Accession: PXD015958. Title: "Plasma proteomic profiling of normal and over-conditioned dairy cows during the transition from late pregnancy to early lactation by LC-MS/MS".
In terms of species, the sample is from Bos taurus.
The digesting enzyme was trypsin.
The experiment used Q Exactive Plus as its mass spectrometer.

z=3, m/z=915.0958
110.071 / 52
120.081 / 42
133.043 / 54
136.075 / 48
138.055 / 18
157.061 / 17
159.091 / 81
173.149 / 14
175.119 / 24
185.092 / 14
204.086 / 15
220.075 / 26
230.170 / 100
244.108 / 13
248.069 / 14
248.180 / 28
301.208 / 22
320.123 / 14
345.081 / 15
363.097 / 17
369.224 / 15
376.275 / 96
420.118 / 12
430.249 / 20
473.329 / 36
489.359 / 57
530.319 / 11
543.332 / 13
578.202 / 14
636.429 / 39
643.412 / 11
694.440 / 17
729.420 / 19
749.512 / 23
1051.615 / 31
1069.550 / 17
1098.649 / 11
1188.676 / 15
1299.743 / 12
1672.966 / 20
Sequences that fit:
1) C[+57.0215]SDGWGFDATTLDEHGNMLFLK[+229.1629] (0.90)
Error: +1.3 ppm
Bond coverage: 10 of 21
Source protein: Hemopexin (HPX, Q3SZV7)
Position in protein: 52-73
Order taken from the database: C1-S2, G6-E14, G16-M18
Marked peaks: {"tag ion": 230.170, "y1": 376.275, "Imm-W": 159.091, "y2": 489.359, "a1": 133.043, "Imm-H": 110.071, "Imm-F": 120.081, "y3": 636.429, "y7": 1051.615, "a2": 220.075, "y4": 749.512, "b3": 363.097, "y17^2": 1069.550, "y8": 1188.676, "int. GFD": 320.123, "b2": 248.069, "int. GW": 244.108, "b4": 420.118}